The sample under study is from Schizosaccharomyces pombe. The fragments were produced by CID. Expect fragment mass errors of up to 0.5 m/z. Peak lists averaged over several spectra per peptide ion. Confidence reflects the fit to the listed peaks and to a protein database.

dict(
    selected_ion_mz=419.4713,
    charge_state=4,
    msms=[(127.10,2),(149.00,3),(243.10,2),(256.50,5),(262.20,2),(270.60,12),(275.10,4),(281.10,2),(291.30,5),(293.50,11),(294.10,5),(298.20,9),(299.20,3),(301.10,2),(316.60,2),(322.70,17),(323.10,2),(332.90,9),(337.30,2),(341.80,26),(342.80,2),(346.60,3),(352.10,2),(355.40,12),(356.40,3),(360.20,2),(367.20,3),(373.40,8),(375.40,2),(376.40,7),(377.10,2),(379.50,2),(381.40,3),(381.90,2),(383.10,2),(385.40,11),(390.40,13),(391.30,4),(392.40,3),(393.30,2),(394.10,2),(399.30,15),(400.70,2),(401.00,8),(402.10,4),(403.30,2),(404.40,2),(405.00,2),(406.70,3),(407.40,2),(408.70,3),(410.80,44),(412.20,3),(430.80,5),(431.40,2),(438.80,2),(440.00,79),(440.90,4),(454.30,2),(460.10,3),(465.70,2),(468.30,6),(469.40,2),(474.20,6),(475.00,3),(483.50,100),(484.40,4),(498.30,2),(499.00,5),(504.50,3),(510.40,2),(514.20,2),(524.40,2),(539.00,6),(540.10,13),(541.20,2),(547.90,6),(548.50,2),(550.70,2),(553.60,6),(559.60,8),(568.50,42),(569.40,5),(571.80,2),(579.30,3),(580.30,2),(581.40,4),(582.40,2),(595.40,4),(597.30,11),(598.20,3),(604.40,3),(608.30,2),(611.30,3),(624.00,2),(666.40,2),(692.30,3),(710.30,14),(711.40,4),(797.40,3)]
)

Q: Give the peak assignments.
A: 468.30: y4 | 581.40: y5 | 440.00: y8(2+) | 293.50: y8(3+) | 322.70: y9(3+) | 568.50: y11(2+) | 298.20: b2 | 270.60: b4(2+) | 597.30: b5 | 797.40: b7 | 399.30: b7(2+) | 390.40: b7-H2O(2+) | 483.50: y9(2+) or b9(2+) | 540.10: y10(2+) or b4 | 710.30: b6 or y6 | 469.40: y4 M+1 | 582.40: y5 M+1 | 598.20: b5 M+1

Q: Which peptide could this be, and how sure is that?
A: C[Carbamidomethyl]HLEGLSPAELIAHK [secure]

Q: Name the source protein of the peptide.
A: Probable DNA-directed RNA polymerase I subunit RPA2 (rpa2, Q9P7X8), residues 149 to 163.

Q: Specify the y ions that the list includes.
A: y4, y5, y8, y9 and y11.